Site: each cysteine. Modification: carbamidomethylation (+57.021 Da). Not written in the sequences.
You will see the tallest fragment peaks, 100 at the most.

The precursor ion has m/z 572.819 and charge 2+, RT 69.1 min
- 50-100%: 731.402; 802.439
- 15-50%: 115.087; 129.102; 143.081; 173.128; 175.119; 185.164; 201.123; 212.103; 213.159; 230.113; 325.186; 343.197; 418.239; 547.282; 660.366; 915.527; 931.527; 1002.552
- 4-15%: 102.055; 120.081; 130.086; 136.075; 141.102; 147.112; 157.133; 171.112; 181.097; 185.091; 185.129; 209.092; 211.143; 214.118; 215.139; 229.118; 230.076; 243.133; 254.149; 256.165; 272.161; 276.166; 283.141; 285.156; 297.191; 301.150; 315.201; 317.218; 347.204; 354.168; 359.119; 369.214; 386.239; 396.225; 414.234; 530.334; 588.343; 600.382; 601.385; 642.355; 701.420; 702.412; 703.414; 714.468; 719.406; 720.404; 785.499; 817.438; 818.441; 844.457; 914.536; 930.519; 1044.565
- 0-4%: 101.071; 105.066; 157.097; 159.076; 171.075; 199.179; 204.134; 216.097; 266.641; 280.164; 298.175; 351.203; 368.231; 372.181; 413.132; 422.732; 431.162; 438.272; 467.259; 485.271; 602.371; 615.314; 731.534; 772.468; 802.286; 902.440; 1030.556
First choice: AASLAALEAATR
Confidence in the match: confident
Could also be: nothing close
Modified residues: none
Explained intensity: 58%
Bond coverage: 10 of 11
Protein's organism: Marchantia polymorpha
Precursor neutral mass: 1143.623 Da
Order taken from the database: none
Marked peaks: 802.439 y8; 731.402 y7; 660.366 y6; 547.282 y5; 143.081 b2; 230.113 b3; 325.186 b4-H2O; 418.239 y4; 212.103 b3-H2O; 173.128 int(SL-CO); 343.197 b4; 115.087 a2; 175.119 y1; 915.527 y9; 1002.552 y10; 201.123 int(SL); 185.129 int(LA); 396.225 b5-H2O; 254.149 int(ASL-H2O); 272.161 int(ASL); 315.201 a4; 157.133 int(LA-CO); 414.234 b5; 256.165 int(LAA); 386.239 a5; 347.204 y3; 215.139 int(LE-CO); 243.133 int(LE); 276.166 y2; 642.355 y6-H2O; 102.055 Imm-E; 485.271 b6; 467.259 b6-H2O; 159.076 int(AS)

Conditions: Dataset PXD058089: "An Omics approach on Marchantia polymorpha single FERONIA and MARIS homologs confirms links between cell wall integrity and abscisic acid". Taxonomy: Marchantia polymorpha. Conditions of this sample: run type: fraction series; material: thallus with rhizoids; pooled conditions: Tak-1, Tak-2, Mpfer-1, Mpmri-1; extract: strong cation exchange fractionation; fraction: SCX fraction 6. Cleaved with trypsin. Mass spectrometer: Q Exactive Plus. Fragmentation method: HCD.